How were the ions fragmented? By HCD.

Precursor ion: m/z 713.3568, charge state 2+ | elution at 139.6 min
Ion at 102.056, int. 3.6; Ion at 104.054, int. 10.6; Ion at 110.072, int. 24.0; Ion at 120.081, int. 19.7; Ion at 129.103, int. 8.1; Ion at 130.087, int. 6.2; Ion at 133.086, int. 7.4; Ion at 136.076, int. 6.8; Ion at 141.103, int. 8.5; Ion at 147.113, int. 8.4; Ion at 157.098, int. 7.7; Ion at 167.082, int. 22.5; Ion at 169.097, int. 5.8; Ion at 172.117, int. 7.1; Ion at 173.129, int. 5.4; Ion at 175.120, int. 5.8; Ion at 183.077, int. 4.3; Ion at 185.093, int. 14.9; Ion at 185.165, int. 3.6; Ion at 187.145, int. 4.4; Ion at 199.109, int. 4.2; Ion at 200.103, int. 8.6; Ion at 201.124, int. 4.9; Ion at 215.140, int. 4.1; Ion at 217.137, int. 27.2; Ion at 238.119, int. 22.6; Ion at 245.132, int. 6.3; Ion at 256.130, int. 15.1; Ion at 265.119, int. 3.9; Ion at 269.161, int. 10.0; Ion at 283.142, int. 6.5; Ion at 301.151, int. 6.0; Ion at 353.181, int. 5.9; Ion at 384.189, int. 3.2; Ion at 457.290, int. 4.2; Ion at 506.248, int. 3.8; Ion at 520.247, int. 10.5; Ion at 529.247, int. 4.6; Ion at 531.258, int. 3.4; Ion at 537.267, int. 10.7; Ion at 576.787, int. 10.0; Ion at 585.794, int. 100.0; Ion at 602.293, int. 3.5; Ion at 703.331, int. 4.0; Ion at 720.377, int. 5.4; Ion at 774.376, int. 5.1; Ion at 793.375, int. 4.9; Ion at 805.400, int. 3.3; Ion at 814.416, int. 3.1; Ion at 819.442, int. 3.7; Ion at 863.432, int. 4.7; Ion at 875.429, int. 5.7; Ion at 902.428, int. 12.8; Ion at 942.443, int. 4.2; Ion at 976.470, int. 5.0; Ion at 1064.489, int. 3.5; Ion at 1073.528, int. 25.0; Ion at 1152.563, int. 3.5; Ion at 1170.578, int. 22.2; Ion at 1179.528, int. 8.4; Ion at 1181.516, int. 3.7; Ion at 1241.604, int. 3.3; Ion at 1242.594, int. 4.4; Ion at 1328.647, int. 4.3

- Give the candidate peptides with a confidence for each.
  PSAPPTTATAFDHL, near certain

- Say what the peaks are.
  m/z 585.794: y11 2+
m/z 1073.528: y10
m/z 110.072: imm. H
m/z 238.119: b3-H2O
m/z 167.082: b2-H2O
m/z 1170.578: y11
m/z 120.081: imm. F
m/z 256.130: b3
m/z 185.093: b2
m/z 537.267: y10 2+
m/z 576.787: y11-H2O 2+
m/z 269.161: y2
m/z 141.103: int AP-CO
m/z 157.098: a2
m/z 353.181: b4
m/z 169.097: int AP
m/z 875.429: y8
m/z 774.376: y7
m/z 976.470: y9
m/z 1328.647: y13
m/z 199.109: int PT
m/z 1152.563: y11-H2O
m/z 602.293: y5
m/z 531.258: y4
m/z 1241.604: y12
m/z 384.189: y3

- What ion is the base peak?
  For m/z 585.794, the assignment is y11 2+: the last 11 residues (PPTTATAFDHL), charge 2+.

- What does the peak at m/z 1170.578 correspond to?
  Peak m/z 1170.578 -> y11: the last 11 residues (PPTTATAFDHL), charge 1+.

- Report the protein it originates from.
  Paired box protein Pax-8 (PAX8, Q06710), residues 437 to 450.

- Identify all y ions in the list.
  y2, y3, y4, y5, y7, y8, y9, y10, y11, y12 and y13.